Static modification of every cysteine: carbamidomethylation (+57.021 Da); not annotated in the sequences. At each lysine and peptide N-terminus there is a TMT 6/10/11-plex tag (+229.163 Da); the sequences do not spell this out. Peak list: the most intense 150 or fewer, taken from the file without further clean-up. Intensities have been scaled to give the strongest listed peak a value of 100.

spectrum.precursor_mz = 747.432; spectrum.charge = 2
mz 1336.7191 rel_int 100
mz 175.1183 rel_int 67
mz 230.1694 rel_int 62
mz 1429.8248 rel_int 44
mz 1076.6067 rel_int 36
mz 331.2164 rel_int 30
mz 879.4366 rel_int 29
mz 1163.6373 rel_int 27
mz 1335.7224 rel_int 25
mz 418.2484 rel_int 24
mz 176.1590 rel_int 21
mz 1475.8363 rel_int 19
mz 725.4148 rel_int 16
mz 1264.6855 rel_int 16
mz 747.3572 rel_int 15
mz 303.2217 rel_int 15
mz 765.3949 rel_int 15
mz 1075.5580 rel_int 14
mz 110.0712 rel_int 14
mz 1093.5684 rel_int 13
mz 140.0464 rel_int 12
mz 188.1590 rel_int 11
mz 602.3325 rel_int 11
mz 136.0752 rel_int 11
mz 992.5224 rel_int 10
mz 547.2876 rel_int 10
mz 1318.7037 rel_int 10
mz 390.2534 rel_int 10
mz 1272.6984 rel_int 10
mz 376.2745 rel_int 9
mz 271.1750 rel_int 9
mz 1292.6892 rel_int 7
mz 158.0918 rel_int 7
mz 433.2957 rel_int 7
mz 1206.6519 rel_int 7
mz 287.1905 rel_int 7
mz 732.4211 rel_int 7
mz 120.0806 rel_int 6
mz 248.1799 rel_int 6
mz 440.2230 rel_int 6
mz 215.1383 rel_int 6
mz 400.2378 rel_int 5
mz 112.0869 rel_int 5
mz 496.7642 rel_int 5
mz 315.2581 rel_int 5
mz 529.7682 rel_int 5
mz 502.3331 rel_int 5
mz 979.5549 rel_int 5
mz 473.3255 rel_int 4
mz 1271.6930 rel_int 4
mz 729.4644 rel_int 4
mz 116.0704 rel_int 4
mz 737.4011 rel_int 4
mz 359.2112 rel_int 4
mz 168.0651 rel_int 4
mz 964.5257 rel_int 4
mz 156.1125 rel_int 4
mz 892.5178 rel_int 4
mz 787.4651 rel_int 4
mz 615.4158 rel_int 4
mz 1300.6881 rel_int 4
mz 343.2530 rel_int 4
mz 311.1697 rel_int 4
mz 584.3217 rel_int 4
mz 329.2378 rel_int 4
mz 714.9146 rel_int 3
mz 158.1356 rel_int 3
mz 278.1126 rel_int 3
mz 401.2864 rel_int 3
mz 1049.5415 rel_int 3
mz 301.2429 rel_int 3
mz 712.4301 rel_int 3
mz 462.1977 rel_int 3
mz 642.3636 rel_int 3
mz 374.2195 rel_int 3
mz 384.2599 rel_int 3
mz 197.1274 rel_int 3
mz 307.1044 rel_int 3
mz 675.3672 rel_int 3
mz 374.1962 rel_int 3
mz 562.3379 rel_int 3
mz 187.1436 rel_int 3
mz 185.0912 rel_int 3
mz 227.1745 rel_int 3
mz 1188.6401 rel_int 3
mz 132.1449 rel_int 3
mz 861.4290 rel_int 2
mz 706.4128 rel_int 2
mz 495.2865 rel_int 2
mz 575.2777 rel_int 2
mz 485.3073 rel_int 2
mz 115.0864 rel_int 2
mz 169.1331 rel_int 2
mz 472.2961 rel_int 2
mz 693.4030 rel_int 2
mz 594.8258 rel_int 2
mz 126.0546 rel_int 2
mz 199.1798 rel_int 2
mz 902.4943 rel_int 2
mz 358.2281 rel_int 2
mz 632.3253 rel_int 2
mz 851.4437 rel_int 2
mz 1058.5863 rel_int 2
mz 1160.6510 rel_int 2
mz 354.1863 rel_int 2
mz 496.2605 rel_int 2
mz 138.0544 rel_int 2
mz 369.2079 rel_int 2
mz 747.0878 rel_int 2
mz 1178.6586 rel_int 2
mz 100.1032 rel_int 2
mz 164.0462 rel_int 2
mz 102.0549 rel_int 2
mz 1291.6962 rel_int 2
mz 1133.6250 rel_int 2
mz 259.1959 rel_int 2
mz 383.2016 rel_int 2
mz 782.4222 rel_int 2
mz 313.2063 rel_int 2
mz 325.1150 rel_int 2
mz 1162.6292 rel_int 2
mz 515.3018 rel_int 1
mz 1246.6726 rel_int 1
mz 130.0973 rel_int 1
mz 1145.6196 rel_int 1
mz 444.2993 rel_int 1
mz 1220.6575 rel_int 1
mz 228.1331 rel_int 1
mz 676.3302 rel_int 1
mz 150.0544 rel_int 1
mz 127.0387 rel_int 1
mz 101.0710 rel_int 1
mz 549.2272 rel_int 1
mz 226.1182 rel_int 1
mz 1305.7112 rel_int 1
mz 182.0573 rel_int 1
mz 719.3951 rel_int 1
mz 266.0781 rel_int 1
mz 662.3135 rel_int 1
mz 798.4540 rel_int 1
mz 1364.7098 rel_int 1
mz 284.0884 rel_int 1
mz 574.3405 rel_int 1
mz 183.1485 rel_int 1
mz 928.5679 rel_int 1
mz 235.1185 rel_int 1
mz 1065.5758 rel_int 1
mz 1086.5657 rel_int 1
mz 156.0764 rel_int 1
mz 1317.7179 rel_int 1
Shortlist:
- TSPSYNITLLR (99%)
Backbone bonds with an ion: 10 of 10
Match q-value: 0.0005
Protein: uS12 prolyl 3-hydroxylase (NEMVEDRAFT_v1g162587, A7RTS5)
Location: 113-123
Taxon: Nematostella vectensis
Observed mass: 1492.849 Da
Residues the ladder does not order: none
Assigned peaks:
| m/z | ion |
|---|---|
| 175.1183 | y1 |
| 230.1694 | whole tag |
| 1076.6067 | y9 |
| 331.2164 | b1 |
| 879.4366 | b6 |
| 1163.6373 | y10 |
| 418.2484 | b2 |
| 303.2217 | a1 |
| 765.3949 | b5 |
| 1075.5580 | b8-H2O |
| 1093.5684 | b8 |
| 602.3325 | b4 |
| 136.0752 | immonium Y |
| 992.5224 | b7 |
| 390.2534 | a2 |
| 271.1750 | y2-NH3 |
| 158.0918 | y1-NH3 |
| 1206.6519 | b9 |
| 400.2378 | b2-H2O |
| 112.0869 | immonium R-NH3 |
| 502.3331 | y4 |
| 979.5549 | y8 |
| 729.4644 | y6 |
| 737.4011 | a5 |
| 964.5257 | a7 |
| 892.5178 | y7 |
| 615.4158 | y5 |
| 584.3217 | b4-H2O |
| 401.2864 | y3 |
| 712.4301 | y6-NH3 |
| 462.1977 | int(PSYN) |
| 384.2599 | y3-NH3 |
| 1188.6401 | b9-H2O |
| 861.4290 | b6-H2O |
| 575.2777 | int(PSYNI) |
| 485.3073 | y4-NH3 |
| 851.4437 | a6 |
| 1058.5863 | y9-H2O |
| 1178.6586 | a9 |
| 515.3018 | b3 |
| 1145.6196 | y10-H2O |
| 676.3302 | int(PSYNIT) |
| 574.3405 | a4 |
| 1065.5758 | a8 |

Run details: Species of origin: Nematostella vectensis. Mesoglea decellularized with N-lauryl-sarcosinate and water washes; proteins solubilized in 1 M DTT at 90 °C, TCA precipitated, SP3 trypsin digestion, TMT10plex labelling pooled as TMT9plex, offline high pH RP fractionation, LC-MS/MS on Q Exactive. Sample conditions: material: decellularized mesoglea (extracellular matrix). Protein digestion was performed with trypsin. Data acquired on Q Exactive.